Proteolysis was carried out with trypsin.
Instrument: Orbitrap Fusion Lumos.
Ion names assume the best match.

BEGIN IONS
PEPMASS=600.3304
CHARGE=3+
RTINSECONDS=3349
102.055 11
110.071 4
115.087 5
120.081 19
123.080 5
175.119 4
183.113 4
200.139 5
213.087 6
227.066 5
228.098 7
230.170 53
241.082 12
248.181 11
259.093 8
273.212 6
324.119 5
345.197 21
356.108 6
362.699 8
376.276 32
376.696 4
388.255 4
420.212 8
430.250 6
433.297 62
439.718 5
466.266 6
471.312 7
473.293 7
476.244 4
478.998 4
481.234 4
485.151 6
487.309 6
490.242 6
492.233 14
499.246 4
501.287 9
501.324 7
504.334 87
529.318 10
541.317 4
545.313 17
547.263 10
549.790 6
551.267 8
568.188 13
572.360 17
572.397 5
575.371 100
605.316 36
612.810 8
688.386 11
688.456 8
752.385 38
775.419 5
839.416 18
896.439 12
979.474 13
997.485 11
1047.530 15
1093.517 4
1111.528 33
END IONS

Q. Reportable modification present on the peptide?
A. Yes (a TMT 6/10/11-plex tag on the N-terminus, deamidation on N1, oxidation on M2 and a TMT 6/10/11-plex tag on K13).

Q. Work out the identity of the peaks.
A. 376.276 (y1+), 433.297 (y2+), 504.334 (y3+), 575.371 (y4+), 688.456 (y5+), 345.197 (b1+), 492.233 (b2+), 605.316 (b3+), 752.385 (b4+), 839.416 (b5+), 896.439 (b6+), 997.485 (b7+), 1111.528 (b8+), 487.309 (y3-NH3+), 541.317 (b3-CH4SO+), 688.386 (b4-CH4SO+), 775.419 (b5-CH4SO+), 979.474 (b7-H2O+), 1047.530 (b8-CH4SO+), 1093.517 (b8-H2O+), 120.081 (immonium F), 230.170 (tag ion)

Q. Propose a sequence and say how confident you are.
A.
1. [+229.1629]-N[+0.9840]M[+15.9949]LFSGTNIAAGK[+229.1629]	very high

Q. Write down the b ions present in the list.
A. b1, b2, b3, b4, b5, b6, b7 and b8.

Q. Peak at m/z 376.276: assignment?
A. The annotation at m/z 376.276 is y1+, which stands for the last residue (K), charge 1+.

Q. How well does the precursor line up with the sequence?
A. The calculated m/z comes out at 600.3306, for an error of -0.4 ppm.

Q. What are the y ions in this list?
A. y1, y2, y3, y4 and y5.